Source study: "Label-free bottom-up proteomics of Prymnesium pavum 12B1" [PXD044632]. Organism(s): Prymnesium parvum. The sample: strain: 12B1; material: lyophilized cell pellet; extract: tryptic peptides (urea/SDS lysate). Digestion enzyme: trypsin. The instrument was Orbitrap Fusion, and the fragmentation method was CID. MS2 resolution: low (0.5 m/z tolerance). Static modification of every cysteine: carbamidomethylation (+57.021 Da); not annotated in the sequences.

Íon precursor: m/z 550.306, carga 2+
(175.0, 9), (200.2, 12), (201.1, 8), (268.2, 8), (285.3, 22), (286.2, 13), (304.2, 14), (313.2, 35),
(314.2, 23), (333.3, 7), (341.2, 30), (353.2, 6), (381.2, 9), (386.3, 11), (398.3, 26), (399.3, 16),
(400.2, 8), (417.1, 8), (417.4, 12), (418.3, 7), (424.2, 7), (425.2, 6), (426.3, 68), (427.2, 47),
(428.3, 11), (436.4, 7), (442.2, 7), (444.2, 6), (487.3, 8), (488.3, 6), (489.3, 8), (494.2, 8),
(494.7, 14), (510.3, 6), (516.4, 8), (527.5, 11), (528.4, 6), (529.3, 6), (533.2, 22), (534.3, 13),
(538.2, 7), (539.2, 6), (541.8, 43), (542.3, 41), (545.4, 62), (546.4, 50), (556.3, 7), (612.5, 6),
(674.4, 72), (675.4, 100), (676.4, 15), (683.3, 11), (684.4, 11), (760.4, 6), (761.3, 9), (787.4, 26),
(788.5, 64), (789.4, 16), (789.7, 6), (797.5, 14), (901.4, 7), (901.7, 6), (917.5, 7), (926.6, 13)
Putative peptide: AGALIEGALER (prob. 99%)
Molecular formula: C47H82N14O16
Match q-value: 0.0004
Source protein: Sey1/RHD3-like three-helix bundle domain-containing protein (AB1Y20_020483, A0AB34JUQ3)
Protein's organism: Prymnesium parvum
Peak identities: 175.0 (y1) | 200.2 (b3) | 285.3 (a4) | 304.2 (y2) | 313.2 (b4) | 398.3 (a5) | 426.3 (b5) | 488.3 (y4) | 541.8 (precursor-H2O++) | 542.3 (precursor-NH3++) | 545.4 (y5) | 612.5 (b7) | 674.4 (y6) | 683.3 (b8) | 787.4 (y7)